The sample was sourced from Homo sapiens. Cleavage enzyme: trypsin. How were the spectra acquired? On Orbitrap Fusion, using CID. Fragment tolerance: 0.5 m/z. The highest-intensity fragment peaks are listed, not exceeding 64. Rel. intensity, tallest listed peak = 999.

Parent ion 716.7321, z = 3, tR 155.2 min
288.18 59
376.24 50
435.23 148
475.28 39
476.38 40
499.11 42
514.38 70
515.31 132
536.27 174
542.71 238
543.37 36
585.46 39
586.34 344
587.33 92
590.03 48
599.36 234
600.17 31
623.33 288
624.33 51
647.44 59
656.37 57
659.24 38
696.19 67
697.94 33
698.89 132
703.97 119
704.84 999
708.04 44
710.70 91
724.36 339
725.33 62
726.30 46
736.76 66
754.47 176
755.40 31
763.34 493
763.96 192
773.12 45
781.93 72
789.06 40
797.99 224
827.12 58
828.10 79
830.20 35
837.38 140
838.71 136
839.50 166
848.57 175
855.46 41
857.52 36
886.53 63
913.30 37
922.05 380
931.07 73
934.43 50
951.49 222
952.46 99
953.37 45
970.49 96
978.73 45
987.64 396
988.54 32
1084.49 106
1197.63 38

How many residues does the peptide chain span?
19 residues in total.

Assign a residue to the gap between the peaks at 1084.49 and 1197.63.
Peak-to-peak difference 113.14; matches leucine or isoleucine (L/I), residue mass 113.08.

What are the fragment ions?
m/z 288.18: y2+
m/z 435.23: y3+
m/z 536.27: y4+
m/z 623.33: y5+
m/z 724.36: y6+
m/z 837.38: y7+
m/z 951.49: y8+
m/z 476.38: y8++
m/z 590.03: y11++
m/z 697.94: y13++
m/z 781.93: y15++
m/z 515.31: b3+
m/z 586.34: b4+
m/z 754.47: b6+
m/z 855.46: b7+
m/z 970.49: b8+
m/z 514.38: b9++
m/z 1084.49: b10+
m/z 542.71: b10++
m/z 1197.63: b11+
m/z 599.36: b11++
m/z 656.37: b12++
m/z 763.34: b14++
m/z 857.52: b16++
m/z 931.07: b17++
m/z 987.64: b18++
m/z 934.43: y8-NH3+
m/z 703.97: b13-H2O++
m/z 797.99: b15-H2O++
m/z 848.57: b16-H2O++
m/z 922.05: b17-H2O++
m/z 710.70: precursor-H2O+++
m/z 587.33: b4+ M+1
m/z 624.33: y5+ M+1
m/z 725.33: y6+ M+1
m/z 755.40: b6+ M+1

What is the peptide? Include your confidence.
[TMT6plex]-SVVAPATDGGLNLTSTFLR
Probability correct: 99%

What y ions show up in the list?
y2, y3, y4, y5, y6, y7, y8, y11, y13 and y15.

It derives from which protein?
Prostaglandin-H2 D-isomerase (PTGDS, P41222), residues 67 to 85.

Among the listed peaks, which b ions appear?
b3, b4, b6, b7, b8, b9, b10, b11, b12, b14, b16, b17 and b18.

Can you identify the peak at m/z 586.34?
The identity of the m/z 586.34 peak is b4+: the first 4 residues (SVVA), charge 1+.